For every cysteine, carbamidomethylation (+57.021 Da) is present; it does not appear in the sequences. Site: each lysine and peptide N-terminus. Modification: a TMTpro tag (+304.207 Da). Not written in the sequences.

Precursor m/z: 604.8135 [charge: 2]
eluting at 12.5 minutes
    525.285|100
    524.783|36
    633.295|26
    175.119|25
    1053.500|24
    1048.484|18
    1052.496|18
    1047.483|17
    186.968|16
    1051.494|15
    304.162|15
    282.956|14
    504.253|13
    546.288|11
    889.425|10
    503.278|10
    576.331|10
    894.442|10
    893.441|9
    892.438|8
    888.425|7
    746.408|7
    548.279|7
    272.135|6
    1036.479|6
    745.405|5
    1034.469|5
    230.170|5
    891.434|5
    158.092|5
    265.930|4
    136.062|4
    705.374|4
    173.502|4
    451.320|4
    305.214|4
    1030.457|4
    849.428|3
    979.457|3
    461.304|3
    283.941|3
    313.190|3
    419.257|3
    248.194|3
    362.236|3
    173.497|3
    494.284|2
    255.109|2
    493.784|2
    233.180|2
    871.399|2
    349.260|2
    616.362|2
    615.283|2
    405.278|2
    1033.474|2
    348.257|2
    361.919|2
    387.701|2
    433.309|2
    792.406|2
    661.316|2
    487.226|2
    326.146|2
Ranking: {"GVDESGANR": 0.99}
Formula: C42[13C]7H82N14[15N]2O19; Precursor error: +0.6 ppm; Matched intensity: 20%; Cleavages seen: 7 of 8; From protein: Heat shock 70 kDa protein 14 (Hspa14, Q6AYB4); Residues: 403-411; Observed mass: 1207.612 Da; Order not fixed by the main ion series: A7-N8
Matched peaks: 175.119 (y1 +R), 504.253 (y5), 633.295 (y6 +E), 362.236 (b1 +G), 461.304 (b2 +V), 576.331 (b3 +D), 705.374 (b4 +E), 792.406 (b5 +S), 849.428 (b6 +G), 158.092 (y1-NH3), 272.135 (y2-NH3), 487.226 (y5-NH3), 615.283 (y6-H2O), 433.309 (a2), 305.214 (cleaved tag)

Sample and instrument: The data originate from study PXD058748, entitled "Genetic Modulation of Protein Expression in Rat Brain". The sample was obtained from Rattus norvegicus. Conditions of this sample: material: whole brain. Proteins were subjected to digestion with trypsin. Instrument used: Orbitrap Fusion. Fragmentation used: HCD.